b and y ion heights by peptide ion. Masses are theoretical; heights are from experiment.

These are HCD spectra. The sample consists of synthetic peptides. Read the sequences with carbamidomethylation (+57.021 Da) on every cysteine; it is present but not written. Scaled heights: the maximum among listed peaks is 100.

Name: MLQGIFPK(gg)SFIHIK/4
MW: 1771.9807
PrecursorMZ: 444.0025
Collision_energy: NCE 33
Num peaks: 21
147.113 15 y1
199.132 3 y3^2
245.132 8 b2
255.674 2 y4^2
260.197 21 y2
361.882 17 y8^3
372.724 2 y6^2
373.190 7 b3
397.256 19 y3
410.905 5 y9^3
430.212 32 b4
493.793 6 y7^2
510.340 9 y4
542.319 100 y8^2
615.853 17 y9^2
657.408 8 y5
700.906 2 y11^2
744.440 26 y6
986.578 7 y7
1083.631 8 y8
1230.699 1 y9

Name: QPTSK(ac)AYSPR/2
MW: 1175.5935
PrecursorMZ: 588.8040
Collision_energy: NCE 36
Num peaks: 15
175.119 16 y1
226.119 1 b2
272.172 26 y2
297.156 1 y5^2
359.204 34 y3
382.208 4 y6^2
414.198 5 b4
522.267 51 y4
524.775 3 y9^2
593.304 100 y5
763.410 31 y6
850.442 34 y7
951.489 75 y8
1002.489 2 b9
1048.542 5 y9

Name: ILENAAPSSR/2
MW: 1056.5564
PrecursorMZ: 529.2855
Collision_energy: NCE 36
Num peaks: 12
175.119 9 y1
227.175 36 b2
262.151 2 y2
349.183 4 y3
356.218 3 b3
446.236 82 y4
517.273 48 y5
541.298 2 b5
588.310 35 y6
702.353 66 y7
831.396 100 y8
944.480 19 y9

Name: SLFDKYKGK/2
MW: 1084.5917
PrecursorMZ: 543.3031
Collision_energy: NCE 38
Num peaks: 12
147.113 100 y1
201.123 93 b2
204.134 79 y2
312.197 9 y5^2
332.229 79 y3
369.711 15 y6^2
443.245 37 y7^2
495.293 76 y4
623.388 61 y5
738.414 89 y6
754.377 13 b6
885.483 98 y7

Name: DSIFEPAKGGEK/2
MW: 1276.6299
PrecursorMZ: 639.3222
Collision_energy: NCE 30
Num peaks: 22
147.113 10 y1
203.066 10 b2
276.155 1 y2
316.150 21 b3
333.177 2 y3
343.695 7 y7^2
390.198 11 y4
408.217 2 y8^2
463.219 8 b4
481.751 15 y9^2
518.293 5 y5
538.293 15 y10^2
581.809 10 y11^2
589.330 3 y6
592.261 4 b5
686.383 100 y7
815.426 35 y8
945.468 2 b9
962.494 62 y9
1002.489 2 b10
1075.578 3 y10
1131.532 3 b11

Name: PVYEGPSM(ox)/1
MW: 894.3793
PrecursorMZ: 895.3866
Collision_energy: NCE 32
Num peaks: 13
166.053 21 y1
197.128 44 b2
253.085 22 y2
350.138 93 y3
360.192 30 b3
407.159 100 y4
489.234 26 b4
536.202 14 y5
546.256 13 b5
643.309 3 b6
699.265 18 y6
730.341 6 b7
798.334 1 y7